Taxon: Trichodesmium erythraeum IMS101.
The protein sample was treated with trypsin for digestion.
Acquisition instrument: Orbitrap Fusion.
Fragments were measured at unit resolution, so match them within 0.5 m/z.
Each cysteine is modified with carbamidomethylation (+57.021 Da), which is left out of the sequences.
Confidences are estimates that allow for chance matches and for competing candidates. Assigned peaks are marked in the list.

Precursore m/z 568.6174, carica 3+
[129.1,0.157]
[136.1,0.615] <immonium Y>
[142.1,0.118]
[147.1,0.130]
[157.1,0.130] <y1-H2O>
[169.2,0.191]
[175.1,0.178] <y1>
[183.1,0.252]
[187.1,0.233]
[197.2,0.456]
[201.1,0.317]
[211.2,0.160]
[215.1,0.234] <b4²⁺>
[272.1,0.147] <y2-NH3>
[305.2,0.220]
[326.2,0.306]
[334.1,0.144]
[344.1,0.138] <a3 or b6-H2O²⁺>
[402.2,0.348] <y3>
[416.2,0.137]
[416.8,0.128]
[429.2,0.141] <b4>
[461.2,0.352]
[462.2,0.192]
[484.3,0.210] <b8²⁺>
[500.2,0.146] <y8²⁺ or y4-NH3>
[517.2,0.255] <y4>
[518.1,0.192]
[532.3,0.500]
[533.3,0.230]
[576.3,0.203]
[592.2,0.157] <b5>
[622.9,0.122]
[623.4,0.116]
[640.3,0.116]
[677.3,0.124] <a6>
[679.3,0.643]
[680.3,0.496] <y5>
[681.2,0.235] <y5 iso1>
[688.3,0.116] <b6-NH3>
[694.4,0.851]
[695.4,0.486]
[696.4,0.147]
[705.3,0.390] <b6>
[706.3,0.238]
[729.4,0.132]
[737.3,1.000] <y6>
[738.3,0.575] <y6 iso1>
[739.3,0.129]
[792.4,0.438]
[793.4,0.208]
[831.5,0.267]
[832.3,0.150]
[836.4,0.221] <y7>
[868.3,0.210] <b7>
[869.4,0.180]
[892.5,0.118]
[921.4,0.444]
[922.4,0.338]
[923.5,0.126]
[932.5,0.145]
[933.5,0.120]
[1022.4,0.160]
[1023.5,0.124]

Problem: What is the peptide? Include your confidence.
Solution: {"KENGYLYVGYDLNR": 0.99}

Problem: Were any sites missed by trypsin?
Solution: It contains 1, located after K1.

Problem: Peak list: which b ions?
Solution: b4, b5, b6, b7 and b8.